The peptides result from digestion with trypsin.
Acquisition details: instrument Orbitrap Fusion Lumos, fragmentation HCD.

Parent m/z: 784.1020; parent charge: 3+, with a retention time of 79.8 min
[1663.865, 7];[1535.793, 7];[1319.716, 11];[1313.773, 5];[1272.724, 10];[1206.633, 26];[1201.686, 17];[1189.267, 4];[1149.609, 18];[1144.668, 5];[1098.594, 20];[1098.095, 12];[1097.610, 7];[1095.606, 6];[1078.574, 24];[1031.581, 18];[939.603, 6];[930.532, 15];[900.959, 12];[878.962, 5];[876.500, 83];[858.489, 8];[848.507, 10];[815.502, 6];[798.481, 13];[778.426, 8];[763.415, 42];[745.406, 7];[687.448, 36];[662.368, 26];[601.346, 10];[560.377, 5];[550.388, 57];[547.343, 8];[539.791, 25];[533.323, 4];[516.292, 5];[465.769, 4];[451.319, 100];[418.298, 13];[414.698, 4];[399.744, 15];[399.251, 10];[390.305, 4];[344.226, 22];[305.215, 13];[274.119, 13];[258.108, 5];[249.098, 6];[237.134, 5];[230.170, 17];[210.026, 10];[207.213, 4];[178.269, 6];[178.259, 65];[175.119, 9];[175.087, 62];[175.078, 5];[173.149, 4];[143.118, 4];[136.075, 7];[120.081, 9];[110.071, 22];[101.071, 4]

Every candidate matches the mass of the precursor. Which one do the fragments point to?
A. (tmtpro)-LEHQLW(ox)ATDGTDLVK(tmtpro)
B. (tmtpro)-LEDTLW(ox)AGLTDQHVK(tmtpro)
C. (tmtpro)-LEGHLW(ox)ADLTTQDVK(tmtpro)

Option B.

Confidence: fairly high, 90%
Ion assignments: 101.071 immonium Q, 110.071 immonium H, 237.134 int HV, 274.119 int W(ox)A, 305.215 whole tag, 344.226 y3^2+, 390.305 a1, 399.744 y4-NH3^2+, 418.298 b1, 451.319 y1, 465.769 y5^2+, 516.292 y6^2+, 547.343 b2, 550.388 y2, 601.346 y8^2+, 662.368 b3, 687.448 y3, 745.406 b4-H2O, 763.415 b4, 778.426 precursor-NH3^3+, 798.481 y4-NH3, 815.502 y4, 848.507 a5, 858.489 b5-H2O, 876.500 b5, 900.959 b13^2+, 930.532 y5, 1031.581 y6, 1078.574 b6, 1144.668 y7, 1149.609 b7, 1201.686 y8, 1206.633 b8, 1272.724 y9, 1319.716 b9, 1535.793 b11